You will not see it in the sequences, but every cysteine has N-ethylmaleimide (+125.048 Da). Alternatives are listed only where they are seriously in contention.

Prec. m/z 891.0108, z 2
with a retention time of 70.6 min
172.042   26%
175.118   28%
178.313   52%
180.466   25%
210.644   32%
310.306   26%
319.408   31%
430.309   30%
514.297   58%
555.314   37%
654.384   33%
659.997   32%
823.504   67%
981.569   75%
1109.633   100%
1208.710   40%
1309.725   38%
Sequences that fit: {"LSSIATVQGTPVIPIER": "high, 90%"}
Chemical formula: C79H137N21O25 | Mass error: -1.3 ppm | Share of listed intensity explained: 65% | Backbone bonds with an ion: 7 of 16 | Observed mass: 1780.007 Da
Fragment matches:
* 175.118 = y1
* 514.297 = y4
* 555.314 = y10^2
* 654.384 = b7-18
* 823.504 = y7
* 981.569 = y9
* 1109.633 = y10
* 1208.710 = y11
* 1309.725 = y12

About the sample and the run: The study covers Yarrowia lipolytica and Rhodotorula toruloides. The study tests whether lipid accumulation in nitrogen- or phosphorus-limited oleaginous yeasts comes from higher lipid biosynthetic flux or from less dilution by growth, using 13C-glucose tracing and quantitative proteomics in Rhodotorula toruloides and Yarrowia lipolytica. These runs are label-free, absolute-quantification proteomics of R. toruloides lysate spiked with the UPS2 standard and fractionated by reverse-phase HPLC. Experimental condition: strain: IFO0880; material: cells; method: label-free data-dependent acquisition, Orbitrap Fusion Lumos. Digestion of the proteins employed trypsin. The experiment used HCD for fragmentation.